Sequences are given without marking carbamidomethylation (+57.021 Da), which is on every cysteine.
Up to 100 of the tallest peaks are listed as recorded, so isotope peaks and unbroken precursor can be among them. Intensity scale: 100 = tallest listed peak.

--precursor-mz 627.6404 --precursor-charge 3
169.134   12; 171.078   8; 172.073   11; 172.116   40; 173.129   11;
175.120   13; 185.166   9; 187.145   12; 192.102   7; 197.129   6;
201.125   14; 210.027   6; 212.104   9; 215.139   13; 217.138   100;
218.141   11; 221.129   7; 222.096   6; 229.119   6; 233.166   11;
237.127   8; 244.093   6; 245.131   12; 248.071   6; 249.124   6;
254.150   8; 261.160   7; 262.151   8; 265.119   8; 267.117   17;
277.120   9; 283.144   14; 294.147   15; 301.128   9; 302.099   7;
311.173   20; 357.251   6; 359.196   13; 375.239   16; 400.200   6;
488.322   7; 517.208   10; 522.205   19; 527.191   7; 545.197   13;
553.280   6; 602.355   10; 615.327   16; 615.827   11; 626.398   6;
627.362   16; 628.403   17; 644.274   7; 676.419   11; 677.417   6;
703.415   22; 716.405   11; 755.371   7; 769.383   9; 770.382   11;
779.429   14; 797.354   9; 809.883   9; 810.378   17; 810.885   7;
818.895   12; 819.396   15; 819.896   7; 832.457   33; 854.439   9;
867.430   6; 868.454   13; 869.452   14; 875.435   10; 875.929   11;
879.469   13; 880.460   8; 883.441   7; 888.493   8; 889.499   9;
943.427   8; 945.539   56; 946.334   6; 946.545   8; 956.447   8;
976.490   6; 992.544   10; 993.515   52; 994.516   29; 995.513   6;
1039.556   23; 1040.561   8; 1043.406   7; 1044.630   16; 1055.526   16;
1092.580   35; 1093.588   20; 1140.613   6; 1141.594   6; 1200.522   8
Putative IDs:
- MIEDYHVNYNNILSR (99%)
Molecular formula: C82H125N23O26S | Calculated mass: 1879.8887 Da | Intensity explained: 36% | Cleavages seen: 12 of 14 | Neutral mass: 1879.899 Da | Order not fixed by the main ion series: E3-Y5
Fragment annotation: 217.138 a2+; 993.515 y8+; 1092.580 y9+; 994.516 y8+ 13C; 1093.588 y9+ 13C; 810.378 b13++; 615.327 y10++; 375.239 y3+; 819.396 y13++ 13C; 879.469 y7+; 175.120 y1+; 545.197 int. EDYH; 818.895 y13++; 245.131 b2+; 716.405 y6+; 218.141 a2+ 13C; 615.827 y10++ 13C; 875.435 y14++; 602.355 y5+; 809.883 y13-H2O++; 262.151 y2+; 488.322 y4+; 819.896 y13++ 13C2; 810.885 b13++ 13C; 995.513 y8+ 13C2; 400.200 int. YHV; 976.490 y8-NH3+

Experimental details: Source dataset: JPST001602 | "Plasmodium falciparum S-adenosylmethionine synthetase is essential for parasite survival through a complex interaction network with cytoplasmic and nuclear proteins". Experimental condition: organism: Plasmodium falciparum; strain: NF54; extract: streptavidin pull-down of biotinylated proteins; method: nanoLC-MS/MS Orbitrap Exploris 480 DDA positive mode. The protease here was trypsin. The fragmentation method was HCD.